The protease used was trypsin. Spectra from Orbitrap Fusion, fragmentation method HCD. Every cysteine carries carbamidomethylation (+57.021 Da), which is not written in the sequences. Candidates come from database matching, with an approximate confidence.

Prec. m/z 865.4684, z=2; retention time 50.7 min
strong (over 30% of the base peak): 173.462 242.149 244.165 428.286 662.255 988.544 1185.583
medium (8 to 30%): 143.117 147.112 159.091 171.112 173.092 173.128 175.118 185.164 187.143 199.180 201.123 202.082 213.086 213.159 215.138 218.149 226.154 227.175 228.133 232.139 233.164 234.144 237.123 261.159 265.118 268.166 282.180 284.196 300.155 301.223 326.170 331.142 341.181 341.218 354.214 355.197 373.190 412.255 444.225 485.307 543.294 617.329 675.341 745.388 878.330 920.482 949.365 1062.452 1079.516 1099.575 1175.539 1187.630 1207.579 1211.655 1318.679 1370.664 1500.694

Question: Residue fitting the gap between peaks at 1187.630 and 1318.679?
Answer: Between the peaks lies a gap of 131.049, matching methionine (M), for which the residue mass is 131.040.

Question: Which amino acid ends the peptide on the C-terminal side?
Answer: Lysine [K].

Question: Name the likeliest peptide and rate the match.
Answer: AVIQMAQPGYSVLQPK (confidence 99%)

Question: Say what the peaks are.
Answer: 147.112 = y1, 244.165 = y2, 485.307 = y4, 988.544 = y9, 1187.630 = y11, 1318.679 = y12, 171.112 = b2, 284.196 = b3, 412.255 = b4, 543.294 = b5, 226.154 = y2-H2O, 354.214 = y3-H2O, 355.197 = y3-NH3, 1099.575 = y10-NH3, 143.117 = a2, 331.142 = internal QMA, 341.218 = internal VIQ, 373.190 = internal IQM, 444.225 = internal IQMA, 617.329 = internal PGYSVL

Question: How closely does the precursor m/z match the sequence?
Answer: The expected m/z is 865.4689, making the error -0.6 ppm.

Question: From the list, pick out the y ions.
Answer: y1, y2, y4, y9, y11 and y12.

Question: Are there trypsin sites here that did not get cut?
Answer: None were missed.

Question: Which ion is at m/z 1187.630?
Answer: Assignment for m/z 1187.630: y11, i.e. the last 11 residues (AQPGYSVLQPK), charge 1+.